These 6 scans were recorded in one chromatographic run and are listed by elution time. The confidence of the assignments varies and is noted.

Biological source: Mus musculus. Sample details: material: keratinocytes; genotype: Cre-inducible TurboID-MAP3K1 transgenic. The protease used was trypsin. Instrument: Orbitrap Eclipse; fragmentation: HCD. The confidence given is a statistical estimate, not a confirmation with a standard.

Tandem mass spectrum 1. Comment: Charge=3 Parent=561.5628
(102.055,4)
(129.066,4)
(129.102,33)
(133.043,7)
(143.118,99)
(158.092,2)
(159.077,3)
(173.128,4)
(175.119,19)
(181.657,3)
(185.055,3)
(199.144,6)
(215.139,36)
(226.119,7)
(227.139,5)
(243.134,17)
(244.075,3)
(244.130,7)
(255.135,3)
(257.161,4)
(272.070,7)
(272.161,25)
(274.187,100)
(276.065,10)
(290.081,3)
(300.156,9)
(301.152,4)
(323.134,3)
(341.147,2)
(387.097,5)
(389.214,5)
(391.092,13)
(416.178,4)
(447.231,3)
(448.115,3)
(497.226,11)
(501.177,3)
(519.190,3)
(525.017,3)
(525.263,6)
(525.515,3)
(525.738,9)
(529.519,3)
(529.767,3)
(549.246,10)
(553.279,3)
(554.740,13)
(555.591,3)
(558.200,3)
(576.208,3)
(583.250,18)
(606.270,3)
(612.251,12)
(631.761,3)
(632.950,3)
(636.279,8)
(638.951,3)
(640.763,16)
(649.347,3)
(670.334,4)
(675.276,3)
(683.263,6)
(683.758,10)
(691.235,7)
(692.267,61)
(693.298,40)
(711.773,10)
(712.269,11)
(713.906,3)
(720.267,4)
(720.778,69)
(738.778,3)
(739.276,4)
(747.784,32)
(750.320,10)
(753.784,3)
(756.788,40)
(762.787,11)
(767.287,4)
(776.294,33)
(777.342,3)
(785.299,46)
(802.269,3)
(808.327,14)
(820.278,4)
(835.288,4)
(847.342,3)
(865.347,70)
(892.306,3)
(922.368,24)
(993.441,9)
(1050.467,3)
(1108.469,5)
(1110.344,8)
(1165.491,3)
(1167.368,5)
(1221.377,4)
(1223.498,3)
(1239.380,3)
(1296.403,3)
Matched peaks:
imm(E)	102.06
imm(C(cam))	133.04
a1	143.12
y1-17	158.09
y1	175.12
internal DK	244.13
y2-17	257.16
internal EC[Carbamidomethyl]-18	272.07
a2	272.16
y2	274.19
internal C[Carbamidomethyl]D	276.07
internal EC[Carbamidomethyl]	290.08
b2	300.16
internal DKG	301.15
y3	389.21
internal C[Carbamidomethyl]DD	391.09
internal DDKG	416.18
y9^2	497.23
internal C[Carbamidomethyl]DDK	519.19
y4	549.25
y10^2	554.74
y11^2	612.25
y5	636.28
y12-18^2	683.26
y12-17^2	683.76
y12^2	692.27
y6	693.30
y13-18^2	747.78
y13^2	756.79
y7	808.33
y8-18	847.34
y8	865.35
y9	993.44
y10	1108.47
y11	1223.50
First choice: [Carbamidomethyl]-IEC[Carbamidomethyl]DDKGDGSC[Carbamidomethyl]DVR (prob. 35%); IE[Carbamidomethyl]C[Carbamidomethyl]DDKGDGSC[Carbamidomethyl]DVR (prob. 25%); IEC[Carbamidomethyl]D[Carbamidomethyl]DKGDGSC[Carbamidomethyl]DVR (prob. 10%); IEC[Carbamidomethyl]DD[Carbamidomethyl]KGDGSC[Carbamidomethyl]DVR (prob. 5%)

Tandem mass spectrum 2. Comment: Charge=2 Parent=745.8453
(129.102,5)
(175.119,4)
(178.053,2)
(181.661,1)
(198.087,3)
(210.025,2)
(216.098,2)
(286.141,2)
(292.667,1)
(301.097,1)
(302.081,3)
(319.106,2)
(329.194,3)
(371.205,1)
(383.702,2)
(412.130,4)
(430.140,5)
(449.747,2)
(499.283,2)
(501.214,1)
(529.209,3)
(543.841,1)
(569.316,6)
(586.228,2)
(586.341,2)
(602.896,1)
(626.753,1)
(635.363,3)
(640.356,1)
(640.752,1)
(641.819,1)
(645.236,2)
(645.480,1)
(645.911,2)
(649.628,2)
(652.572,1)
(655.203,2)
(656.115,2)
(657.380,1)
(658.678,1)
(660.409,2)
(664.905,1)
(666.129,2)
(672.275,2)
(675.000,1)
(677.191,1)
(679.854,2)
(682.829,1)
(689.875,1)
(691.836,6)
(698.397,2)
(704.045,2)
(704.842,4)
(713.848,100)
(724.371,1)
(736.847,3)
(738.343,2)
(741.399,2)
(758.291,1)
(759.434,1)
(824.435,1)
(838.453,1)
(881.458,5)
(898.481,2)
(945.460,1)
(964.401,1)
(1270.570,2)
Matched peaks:
y1	175.12
b3	302.08
y7-17^2	371.21
b4-18	412.13
b4	430.14
a5	501.21
b5	529.21
y5-17	569.32
b6	586.23
y5	586.34
y6-17	640.36
y6	657.38
precursor-64^2	713.85
precursor-18^2	736.85
y7-17	741.40
y9-64	898.48
y9-17	945.46
First choice: C[Pyro-carbamidomethyl]ASQVGM[Oxidation]TAPGTRR (prob. 70%)

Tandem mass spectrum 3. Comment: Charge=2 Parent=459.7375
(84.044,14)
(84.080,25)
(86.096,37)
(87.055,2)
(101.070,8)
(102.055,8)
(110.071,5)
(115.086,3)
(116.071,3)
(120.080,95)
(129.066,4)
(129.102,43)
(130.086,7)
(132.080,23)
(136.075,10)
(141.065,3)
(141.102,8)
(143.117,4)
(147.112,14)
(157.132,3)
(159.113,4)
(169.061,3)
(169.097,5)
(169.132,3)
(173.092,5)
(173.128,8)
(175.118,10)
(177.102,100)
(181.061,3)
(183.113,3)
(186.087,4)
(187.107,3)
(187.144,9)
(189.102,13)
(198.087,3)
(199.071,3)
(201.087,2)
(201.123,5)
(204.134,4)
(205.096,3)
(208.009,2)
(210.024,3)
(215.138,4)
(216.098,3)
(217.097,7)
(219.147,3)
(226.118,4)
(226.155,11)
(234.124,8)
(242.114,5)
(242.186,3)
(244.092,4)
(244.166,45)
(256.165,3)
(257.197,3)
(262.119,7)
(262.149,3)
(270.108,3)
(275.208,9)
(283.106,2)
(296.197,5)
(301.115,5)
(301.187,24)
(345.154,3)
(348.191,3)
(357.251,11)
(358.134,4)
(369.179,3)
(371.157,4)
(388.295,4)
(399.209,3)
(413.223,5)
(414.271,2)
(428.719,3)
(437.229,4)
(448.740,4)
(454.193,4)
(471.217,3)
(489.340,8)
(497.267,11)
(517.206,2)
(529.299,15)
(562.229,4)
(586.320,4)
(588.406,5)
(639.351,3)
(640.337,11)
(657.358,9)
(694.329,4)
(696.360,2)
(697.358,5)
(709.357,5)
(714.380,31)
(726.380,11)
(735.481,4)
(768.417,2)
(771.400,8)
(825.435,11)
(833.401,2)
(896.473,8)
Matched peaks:
imm(Q-17)	84.04
imm(K-17)	84.08
imm(L/I)	86.10
imm(Q)	101.07
imm(F)	120.08
y1-18	129.10
y1-17	130.09
y1	147.11
a1	177.10
internal GQ	186.09
b1	205.10
y2-18	226.16
a2	234.12
y2	244.17
b2	262.12
internal QGD	301.12
y3	357.25
internal GQGD	358.13
y5	529.30
b5	562.23
y6-18	639.35
y6-17	640.34
y6	657.36
y7-18	696.36
y7-17	697.36
y7	714.38
First choice: [Carbamidomethyl]-FGQGDLPK (prob. 70%)

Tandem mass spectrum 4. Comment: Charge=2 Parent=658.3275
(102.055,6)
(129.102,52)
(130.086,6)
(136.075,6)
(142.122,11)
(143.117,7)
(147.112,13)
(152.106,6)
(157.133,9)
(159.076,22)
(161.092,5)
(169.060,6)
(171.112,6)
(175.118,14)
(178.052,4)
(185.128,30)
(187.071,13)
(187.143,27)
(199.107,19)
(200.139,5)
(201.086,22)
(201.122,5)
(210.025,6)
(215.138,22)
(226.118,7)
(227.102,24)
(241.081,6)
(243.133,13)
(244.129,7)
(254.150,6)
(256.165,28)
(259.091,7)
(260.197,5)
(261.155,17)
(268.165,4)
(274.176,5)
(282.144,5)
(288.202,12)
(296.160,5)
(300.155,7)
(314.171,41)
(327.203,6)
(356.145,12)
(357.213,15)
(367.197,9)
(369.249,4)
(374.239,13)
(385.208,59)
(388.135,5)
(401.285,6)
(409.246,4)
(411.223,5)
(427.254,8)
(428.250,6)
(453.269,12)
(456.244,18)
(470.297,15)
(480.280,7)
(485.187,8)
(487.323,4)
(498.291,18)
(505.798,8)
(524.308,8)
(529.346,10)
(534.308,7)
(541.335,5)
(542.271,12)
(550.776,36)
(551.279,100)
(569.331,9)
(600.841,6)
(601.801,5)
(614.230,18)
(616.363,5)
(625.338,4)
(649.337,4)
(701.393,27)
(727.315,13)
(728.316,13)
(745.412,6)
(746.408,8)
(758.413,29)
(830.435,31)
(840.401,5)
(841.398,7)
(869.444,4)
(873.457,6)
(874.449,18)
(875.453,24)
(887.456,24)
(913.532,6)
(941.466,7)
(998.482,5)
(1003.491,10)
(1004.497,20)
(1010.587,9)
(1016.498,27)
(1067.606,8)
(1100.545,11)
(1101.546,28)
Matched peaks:
a1	102.06
a2	159.08
b2-18	169.06
y1	175.12
b2	187.07
b3-18	282.14
y2	288.20
b3	300.16
y3	401.29
y4	529.35
y5	701.39
y6	758.41
y7-18	869.44
y7	887.46
y8-18	998.48
y8	1016.50
First choice: EGLEEGD[Carbamidomethyl]QILR (prob. 70%)

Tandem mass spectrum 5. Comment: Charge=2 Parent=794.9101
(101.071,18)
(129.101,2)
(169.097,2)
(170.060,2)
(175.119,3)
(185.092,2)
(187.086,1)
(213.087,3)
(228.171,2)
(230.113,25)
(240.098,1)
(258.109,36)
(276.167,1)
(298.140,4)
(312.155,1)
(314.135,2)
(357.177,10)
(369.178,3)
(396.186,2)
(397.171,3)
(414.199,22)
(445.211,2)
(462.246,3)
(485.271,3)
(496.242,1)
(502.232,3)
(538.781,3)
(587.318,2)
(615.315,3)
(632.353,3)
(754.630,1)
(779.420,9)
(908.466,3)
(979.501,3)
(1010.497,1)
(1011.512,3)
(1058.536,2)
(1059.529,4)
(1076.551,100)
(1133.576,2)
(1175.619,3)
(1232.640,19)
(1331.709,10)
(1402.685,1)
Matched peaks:
internal PA	169.10
y1	175.12
a2	230.11
b2-18	240.10
b2	258.11
y2	276.17
internal PAE	298.14
b3	357.18
b4-18	396.19
b4	414.20
internal PAEF	445.21
y3	462.25
internal PAEFG	502.23
y9^2	538.78
internal PAEFGI	615.32
y5	632.35
y6	779.42
y7	908.47
y8	979.50
y9-18	1058.54
y9-17	1059.53
y9	1076.55
y10	1175.62
y11	1232.64
y12	1331.71
First choice: AE[Carbamidomethyl]VGVPAEFGIWTR (prob. 40%); [Carbamidomethyl]-AEVGVPAEFGIWTR (prob. 30%)

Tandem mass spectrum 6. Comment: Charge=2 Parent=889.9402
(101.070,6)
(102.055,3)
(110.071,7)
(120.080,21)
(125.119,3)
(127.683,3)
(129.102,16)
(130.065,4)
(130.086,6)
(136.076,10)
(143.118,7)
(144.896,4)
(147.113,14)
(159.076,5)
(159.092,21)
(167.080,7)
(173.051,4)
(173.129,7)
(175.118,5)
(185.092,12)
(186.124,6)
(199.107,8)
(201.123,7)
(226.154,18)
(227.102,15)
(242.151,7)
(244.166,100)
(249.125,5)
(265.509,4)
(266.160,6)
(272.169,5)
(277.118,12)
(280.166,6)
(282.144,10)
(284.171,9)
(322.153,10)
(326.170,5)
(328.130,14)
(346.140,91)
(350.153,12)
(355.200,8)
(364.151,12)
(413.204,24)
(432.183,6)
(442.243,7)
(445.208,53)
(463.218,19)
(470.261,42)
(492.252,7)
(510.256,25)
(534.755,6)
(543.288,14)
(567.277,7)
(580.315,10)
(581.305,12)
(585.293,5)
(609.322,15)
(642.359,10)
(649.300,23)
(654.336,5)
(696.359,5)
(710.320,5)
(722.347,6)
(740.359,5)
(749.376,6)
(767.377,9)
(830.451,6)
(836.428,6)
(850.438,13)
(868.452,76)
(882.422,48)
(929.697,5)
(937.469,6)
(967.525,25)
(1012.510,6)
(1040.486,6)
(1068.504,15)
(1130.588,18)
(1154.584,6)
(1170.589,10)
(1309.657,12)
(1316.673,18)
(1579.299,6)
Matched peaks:
a1	102.06
imm(H)	110.07
imm(F)	120.08
y1-18	129.10
y1-17	130.09
imm(Y)	136.08
y1	147.11
internal TG	159.08
imm(W)	159.09
internal VT-28	173.13
internal PE-28	199.11
internal VT	201.12
internal PE	227.10
a2	249.13
y2-18	266.16
b2	277.12
y2	284.17
internal VPE	326.17
b3-18	346.14
internal WY	350.15
b3	364.15
y4	442.24
b4-18	445.21
b4	463.22
y5	543.29
internal PEVTGT	585.29
y6	642.36
b5	649.30
y8-18	850.44
y8	868.45
y9	967.53
y10	1130.59
y11	1316.67
First choice: [Formyl]-TFSVWYVPEVTGTHK (prob. 90%)